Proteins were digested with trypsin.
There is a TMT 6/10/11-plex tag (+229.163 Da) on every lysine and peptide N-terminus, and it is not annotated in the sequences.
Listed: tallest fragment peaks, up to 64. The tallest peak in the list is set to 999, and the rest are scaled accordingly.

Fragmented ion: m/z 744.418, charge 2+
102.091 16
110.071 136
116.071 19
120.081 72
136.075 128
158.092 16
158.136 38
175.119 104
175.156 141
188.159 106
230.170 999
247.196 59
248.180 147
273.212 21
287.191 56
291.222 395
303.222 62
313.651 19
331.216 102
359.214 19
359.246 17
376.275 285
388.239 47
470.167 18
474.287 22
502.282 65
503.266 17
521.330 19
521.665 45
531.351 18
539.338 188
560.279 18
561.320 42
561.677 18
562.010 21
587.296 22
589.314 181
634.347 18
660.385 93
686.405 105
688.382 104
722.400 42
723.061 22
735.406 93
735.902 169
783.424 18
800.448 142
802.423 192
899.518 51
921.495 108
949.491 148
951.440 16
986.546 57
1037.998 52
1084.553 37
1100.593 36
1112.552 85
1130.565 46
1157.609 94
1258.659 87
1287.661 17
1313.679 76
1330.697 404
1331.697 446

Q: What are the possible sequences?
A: TGNSVNFYK
Assignment confidence: secure

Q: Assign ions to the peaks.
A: 120.081 is imm. F | 136.075 is imm. Y | 230.170 is intact tag | 303.222 is a1 | 331.216 is b1 | 359.246 is y1-NH3 | 376.275 is y1 | 388.239 is b2 | 474.287 is a3 | 502.282 is b3 | 521.330 is y2-H2O | 539.338 is y2 | 561.320 is a4 | 589.314 is b4 | 660.385 is a5 | 686.405 is y3 | 688.382 is b5 | 735.406 is p-H2O++ | 735.902 is p-NH3++ | 783.424 is y4-NH3 | 800.448 is y4 | 802.423 is b6 | 899.518 is y5 | 921.495 is a7 | 949.491 is b7 | 986.546 is y6 | 1084.553 is a8 | 1100.593 is y7 | 1112.552 is b8 | 1157.609 is y8

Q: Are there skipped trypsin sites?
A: No site was missed.

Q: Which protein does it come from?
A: Cytoadherence-linked asexual protein 3.1 (CLAG3.1, A0A1W6IZJ5), residues 855 to 863; it is shared, with other genes numbering 4.

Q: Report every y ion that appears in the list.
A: y1, y2, y3, y4, y5, y6, y7 and y8.

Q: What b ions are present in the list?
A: b1, b2, b3, b4, b5, b6, b7 and b8.